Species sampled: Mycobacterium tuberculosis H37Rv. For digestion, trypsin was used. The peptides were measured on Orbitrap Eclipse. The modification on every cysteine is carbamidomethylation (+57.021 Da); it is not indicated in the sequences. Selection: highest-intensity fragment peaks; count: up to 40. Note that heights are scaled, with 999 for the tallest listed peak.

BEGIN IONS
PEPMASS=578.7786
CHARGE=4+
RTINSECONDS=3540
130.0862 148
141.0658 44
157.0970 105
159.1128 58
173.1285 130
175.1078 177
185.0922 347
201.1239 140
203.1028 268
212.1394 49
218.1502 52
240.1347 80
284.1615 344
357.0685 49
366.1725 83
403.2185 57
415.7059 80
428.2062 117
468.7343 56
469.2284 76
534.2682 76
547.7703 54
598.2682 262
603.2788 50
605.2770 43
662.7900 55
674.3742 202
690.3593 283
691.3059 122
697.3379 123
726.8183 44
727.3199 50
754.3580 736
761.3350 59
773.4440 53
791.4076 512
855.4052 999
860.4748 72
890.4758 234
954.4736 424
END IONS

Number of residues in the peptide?
The peptide has 21 residues.

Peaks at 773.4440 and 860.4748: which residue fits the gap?
With a residue mass of 87.0320, serine (S) matches the gap of 87.0308.

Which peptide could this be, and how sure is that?
DRHGHQVYSEDGASVDELVAK (prob. 99%)

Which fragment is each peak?
y1-NH3 (130.09); y3^2+ (159.11); y2-NH3 (201.12); y2 (218.15); b6^2+ (366.17); b7^2+ (415.71); b5 (603.28); b10^2+ (605.28); b11^2+ (662.79); y6 (674.37); b12^2+ (691.31); b13^2+ (726.82); b13^2+ M+1 (727.32); b14-H2O^2+ (761.34); y7 (773.44); y8 (860.47)

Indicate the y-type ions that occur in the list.
y2, y3, y6, y7 and y8.